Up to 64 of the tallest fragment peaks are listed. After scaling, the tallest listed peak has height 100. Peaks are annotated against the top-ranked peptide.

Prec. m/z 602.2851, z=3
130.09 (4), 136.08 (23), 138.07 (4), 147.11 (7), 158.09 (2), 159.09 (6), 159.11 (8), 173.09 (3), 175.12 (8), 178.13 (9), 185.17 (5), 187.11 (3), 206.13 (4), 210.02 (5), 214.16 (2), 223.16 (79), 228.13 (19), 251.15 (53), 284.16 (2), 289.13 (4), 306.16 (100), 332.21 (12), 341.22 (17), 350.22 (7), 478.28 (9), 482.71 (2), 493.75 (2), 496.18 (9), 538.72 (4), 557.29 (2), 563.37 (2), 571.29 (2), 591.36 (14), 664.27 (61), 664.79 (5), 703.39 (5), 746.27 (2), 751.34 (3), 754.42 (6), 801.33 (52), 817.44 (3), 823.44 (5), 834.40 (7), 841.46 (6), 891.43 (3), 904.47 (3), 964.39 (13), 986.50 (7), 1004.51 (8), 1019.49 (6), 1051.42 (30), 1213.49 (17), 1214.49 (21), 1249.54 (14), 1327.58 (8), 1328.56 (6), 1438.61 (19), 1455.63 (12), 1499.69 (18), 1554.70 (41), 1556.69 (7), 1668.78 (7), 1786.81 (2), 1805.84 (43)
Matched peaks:
136.08: imm. Y
158.09: y1-NH3
175.12: y1
223.16: a2
228.13: VQ internal
251.15: b2
289.13: y2-NH3
306.16: y2
332.21: b3-H2O
341.22: IVQ internal
350.22: b3
478.28: b4
482.71: y8 2+
493.75: b8-H2O 2+
563.37: a5
571.29: b9 2+
591.36: b5
664.27: y6
754.42: b6
801.33: y7
823.44: b7-H2O
834.40: y14 2+
841.46: b7
964.39: y8
986.50: b8-H2O
1004.51: b8
1051.42: y9
1214.49: y10
1327.58: y11
1438.61: y12-NH3
1455.63: y12
1499.69: b13
1554.70: y13
Assignment: HIVQLYSYHGGEDMR (prob. 0.99)
Modifications: none | Molecular formula: C79H117N23O24S | Calculated monoisotopic mass: 1803.8363 Da | Precursor mass error: -1.5 ppm | Explained intensity: 77% | Observed mass: 1803.833 Da | Order not shown by the fragments: G10-D13

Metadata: The material is from Arabidopsis thaliana. Conditions of this sample: strain: Col-0; material: root; treatment: biotin 150 µM, 1 h; extract: streptavidin pull-down of biotinylated proteins. Proteolysis was carried out with trypsin. What were the spectra measured on? Q Exactive HF. Fragments with a clear isotope pattern were recalculated as singly charged ions.